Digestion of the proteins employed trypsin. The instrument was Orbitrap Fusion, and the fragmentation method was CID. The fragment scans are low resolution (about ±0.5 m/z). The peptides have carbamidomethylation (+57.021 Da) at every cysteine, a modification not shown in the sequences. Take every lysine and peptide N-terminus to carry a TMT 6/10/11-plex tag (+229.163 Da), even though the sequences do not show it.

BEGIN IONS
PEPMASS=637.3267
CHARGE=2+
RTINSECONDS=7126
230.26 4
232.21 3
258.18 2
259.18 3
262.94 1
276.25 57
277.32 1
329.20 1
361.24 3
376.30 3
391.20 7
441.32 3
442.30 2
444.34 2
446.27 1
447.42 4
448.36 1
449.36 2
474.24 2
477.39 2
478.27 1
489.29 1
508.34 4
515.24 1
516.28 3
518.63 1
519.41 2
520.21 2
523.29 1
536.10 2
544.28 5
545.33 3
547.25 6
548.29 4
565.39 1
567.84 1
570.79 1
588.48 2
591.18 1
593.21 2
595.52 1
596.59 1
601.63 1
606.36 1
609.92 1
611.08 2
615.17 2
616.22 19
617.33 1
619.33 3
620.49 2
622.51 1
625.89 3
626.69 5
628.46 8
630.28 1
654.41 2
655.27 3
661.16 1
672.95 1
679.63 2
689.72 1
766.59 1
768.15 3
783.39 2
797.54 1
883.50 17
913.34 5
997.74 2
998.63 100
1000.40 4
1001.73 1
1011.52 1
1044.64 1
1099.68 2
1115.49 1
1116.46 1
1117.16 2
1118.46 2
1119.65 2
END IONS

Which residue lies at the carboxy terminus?
R, arginine.

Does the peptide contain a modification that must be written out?
No, none to report.

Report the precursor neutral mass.
M = (m/z − 1.00728) × 2 = 1272.639 Da.

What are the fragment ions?
y2 +TR = 276.25; y3 +D = 391.20; y5 +LD = 619.33; y7 +FF = 913.34; b1 +M = 361.24; b2 +F = 508.34; b3 +F = 655.27; b5 +LD = 883.50; b6 +D = 998.63; y2-NH3 = 259.18; precursor-H2O(2+) = 628.46

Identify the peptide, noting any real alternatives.
1. MFFLDDTR	0.99

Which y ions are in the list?
y2, y3, y5 and y7.